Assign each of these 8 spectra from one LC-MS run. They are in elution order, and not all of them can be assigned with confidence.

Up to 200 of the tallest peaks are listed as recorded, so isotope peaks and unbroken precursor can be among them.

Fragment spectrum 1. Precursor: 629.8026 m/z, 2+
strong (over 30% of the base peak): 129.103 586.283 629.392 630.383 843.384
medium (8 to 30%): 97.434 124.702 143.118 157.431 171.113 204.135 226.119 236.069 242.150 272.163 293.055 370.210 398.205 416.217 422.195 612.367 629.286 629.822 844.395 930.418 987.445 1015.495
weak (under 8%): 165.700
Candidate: none found
Observed mass: 1257.591 Da

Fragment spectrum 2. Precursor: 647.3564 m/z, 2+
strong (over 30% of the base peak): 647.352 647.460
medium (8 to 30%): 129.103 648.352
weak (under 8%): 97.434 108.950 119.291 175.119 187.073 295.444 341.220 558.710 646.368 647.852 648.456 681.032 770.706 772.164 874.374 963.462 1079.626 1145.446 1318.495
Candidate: unknown
Observed mass: 1292.698 Da

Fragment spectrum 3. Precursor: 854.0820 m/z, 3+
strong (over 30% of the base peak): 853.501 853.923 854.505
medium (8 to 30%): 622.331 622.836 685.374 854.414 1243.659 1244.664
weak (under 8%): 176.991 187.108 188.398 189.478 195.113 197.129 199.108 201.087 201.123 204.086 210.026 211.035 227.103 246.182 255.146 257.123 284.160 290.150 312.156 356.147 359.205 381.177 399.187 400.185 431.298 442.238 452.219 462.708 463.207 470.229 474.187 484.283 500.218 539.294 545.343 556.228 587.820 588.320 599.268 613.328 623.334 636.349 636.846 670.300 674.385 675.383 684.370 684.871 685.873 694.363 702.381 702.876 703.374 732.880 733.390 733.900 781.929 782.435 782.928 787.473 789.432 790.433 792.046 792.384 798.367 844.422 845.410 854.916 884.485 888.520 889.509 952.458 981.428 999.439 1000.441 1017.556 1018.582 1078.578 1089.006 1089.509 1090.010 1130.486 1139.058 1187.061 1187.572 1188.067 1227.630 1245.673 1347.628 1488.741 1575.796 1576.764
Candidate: no reliable match
Observed mass: 2559.224 Da

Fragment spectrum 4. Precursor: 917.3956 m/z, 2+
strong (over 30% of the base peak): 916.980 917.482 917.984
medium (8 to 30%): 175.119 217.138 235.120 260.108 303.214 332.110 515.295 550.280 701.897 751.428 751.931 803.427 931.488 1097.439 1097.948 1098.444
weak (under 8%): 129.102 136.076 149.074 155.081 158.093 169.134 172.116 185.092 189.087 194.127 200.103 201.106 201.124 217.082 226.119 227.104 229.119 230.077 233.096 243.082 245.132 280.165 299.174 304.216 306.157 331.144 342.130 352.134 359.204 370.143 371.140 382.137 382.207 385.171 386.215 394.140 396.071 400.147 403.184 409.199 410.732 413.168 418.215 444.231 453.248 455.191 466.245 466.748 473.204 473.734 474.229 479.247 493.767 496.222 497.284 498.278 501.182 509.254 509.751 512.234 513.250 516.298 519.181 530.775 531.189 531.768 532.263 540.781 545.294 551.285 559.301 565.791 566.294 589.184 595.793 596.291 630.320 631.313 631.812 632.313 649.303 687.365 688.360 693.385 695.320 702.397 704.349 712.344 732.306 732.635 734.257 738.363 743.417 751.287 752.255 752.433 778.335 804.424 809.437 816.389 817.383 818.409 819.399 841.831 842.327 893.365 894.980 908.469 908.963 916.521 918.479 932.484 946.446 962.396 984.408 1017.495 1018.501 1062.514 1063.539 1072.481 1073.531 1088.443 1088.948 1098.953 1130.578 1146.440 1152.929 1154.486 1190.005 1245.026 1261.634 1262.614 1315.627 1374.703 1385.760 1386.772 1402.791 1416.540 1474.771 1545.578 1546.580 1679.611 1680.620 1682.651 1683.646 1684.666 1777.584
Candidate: unknown
Observed mass: 1832.777 Da

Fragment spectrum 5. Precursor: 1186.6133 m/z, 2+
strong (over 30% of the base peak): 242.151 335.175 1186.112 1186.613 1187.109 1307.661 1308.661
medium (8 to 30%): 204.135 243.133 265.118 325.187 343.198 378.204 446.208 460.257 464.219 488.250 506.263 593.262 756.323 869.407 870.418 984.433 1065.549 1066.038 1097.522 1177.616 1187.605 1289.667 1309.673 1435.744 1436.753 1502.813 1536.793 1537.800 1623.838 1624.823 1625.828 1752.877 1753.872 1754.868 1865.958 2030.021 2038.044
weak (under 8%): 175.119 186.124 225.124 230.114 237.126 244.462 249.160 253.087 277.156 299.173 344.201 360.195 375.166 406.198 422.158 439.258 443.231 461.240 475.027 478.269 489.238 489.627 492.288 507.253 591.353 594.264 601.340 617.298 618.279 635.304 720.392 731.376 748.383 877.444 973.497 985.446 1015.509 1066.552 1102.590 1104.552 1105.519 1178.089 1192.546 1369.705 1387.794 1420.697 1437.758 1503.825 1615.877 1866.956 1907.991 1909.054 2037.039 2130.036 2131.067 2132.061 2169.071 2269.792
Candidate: unidentified
Observed mass: 2371.212 Da

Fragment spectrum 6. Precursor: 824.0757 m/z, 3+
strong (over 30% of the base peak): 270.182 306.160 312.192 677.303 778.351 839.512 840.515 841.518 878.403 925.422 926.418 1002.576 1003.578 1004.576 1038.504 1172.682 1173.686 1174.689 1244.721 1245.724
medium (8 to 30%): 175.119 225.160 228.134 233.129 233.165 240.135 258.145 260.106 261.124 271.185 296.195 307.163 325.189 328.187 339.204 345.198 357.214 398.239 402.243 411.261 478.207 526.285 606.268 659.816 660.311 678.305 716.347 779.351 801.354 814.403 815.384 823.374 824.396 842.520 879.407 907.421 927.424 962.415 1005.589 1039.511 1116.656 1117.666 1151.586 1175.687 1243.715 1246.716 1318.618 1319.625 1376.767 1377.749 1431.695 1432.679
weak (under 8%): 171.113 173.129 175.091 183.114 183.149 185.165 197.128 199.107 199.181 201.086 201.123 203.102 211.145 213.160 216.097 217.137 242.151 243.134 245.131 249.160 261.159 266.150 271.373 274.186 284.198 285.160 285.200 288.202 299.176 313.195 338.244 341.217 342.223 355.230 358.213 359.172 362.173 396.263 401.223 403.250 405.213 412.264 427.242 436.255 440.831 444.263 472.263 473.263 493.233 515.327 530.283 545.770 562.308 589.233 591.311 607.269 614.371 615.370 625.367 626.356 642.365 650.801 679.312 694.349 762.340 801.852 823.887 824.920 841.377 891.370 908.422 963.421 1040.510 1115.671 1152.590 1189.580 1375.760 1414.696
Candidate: none found
Observed mass: 2469.205 Da

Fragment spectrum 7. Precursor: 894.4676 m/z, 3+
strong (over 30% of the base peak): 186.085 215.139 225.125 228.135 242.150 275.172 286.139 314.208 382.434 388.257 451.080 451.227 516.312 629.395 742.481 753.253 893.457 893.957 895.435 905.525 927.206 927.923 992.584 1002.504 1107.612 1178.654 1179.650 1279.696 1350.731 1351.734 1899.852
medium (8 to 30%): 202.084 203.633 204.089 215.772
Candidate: unknown
Observed mass: 2680.381 Da

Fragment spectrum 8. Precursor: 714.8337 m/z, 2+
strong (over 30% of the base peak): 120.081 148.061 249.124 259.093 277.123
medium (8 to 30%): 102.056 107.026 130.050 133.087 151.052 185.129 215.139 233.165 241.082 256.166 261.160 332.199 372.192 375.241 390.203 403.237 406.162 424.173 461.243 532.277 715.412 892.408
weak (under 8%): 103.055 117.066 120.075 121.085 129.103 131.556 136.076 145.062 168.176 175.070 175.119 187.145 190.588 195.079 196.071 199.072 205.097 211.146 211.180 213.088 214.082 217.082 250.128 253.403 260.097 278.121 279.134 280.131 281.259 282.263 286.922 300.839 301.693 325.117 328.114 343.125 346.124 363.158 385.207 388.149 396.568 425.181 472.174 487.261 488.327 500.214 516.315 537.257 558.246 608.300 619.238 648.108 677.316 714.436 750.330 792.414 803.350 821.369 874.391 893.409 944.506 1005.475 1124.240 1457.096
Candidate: GSSEEFLAALFEE
Posterior probability: 0.98
Calculated monoisotopic mass: 1427.6456 Da; Precursor error: +5.0 ppm; Protein match: Zinc finger CW-type PWWP domain protein 1 (Zcwpw1, Q6IR42); Observed mass: 1427.653 Da
Peak identities:
imm(E): 102.056
a2: 117.066
imm(F): 120.081
imm(F) iso1: 121.085
y1-18: 130.050
b2: 145.062
y1: 148.061
internal-SS: 175.070
internal-LA: 185.129
internal-SE-18: 199.072
b3-18: 214.082
internal-SE: 217.082
internal-FL-28: 233.165
internal-LAA: 256.166
y2-18: 259.093
y2-18 iso1: 260.097
internal-FL: 261.160
internal-SEE-18: 328.114
internal-FLA: 332.199
b4-18: 343.125
internal-SEE: 346.124
internal-EFL-18: 372.192
internal-EFL: 390.203
internal-FLAA: 403.237
y3-18: 406.162
y3: 424.173
internal-EFLA: 461.243
b5-18: 472.174
y4: 537.257
y5: 608.300
b6-18: 619.238
b7: 750.330
y7: 792.414
b8: 821.369
b9-18: 874.391
b9: 892.408
b9 iso1: 893.409

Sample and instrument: Biological source: Mus musculus. Proteolysis: trypsin. Peptides were fragmented with HCD and the spectra were recorded on Q Exactive Plus.